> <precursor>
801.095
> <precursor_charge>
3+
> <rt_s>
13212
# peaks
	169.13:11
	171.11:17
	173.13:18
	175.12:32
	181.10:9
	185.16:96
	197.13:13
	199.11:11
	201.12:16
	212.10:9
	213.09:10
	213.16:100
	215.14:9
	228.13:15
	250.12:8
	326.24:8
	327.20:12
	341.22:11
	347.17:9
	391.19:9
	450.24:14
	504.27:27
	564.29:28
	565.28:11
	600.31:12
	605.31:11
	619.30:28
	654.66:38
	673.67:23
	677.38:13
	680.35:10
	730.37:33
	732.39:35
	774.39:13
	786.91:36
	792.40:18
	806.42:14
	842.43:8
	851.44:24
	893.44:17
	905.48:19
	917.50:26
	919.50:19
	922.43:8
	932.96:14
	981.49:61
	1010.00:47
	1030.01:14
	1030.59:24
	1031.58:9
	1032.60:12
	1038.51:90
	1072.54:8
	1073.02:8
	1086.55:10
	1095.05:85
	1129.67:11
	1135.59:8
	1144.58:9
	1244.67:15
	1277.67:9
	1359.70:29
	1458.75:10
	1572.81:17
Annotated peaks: y1+ (175.12), y3+ (391.19), y4+ (504.27), y5+ (619.30), y6+ (732.39), y7+ (917.50), y8+ (1030.59), y10+ (1244.67), y11+ (1359.70), y11++ (680.35), y13+ (1572.81), y13++ (786.91), y14++ (851.44), y15++ (932.96), y16++ (981.49), y17++ (1010.00), y18++ (1038.51), y19++ (1095.05), y19+++ (730.37), y20++ (1144.58), b2+ (213.16), b3+ (326.24), y7-H2O++ (450.24), y14-H2O++ (842.43), y18-NH3++ (1030.01), y19-NH3++ (1086.55), y20-H2O++ (1135.59), a2+ (185.16), int. LG (171.11), int. LS-CO (173.13), int. LS (201.12), int. GGP (212.10), int. LGG (228.13), int. VLGG (327.20)
Peptide call: IVLGGPYENVDDVLK[Carbamidomethyl]LDLSER (90%)
PTMs: carbamidomethylation on K15; Molecular formula: C106H173N27O36; Monoisotopic mass: 2400.2537 Da; Explained intensity: 71%; Cleavages seen: 17 of 20; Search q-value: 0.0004; Residues the ladder does not order: N9-V10, D12-V13, S19-E20

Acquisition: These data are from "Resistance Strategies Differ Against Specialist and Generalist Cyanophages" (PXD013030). Sample details: organism: Synechococcus; treatment: cyanophage infection. Protease: trypsin. Instrument: Q Exactive (fragmentation by HCD).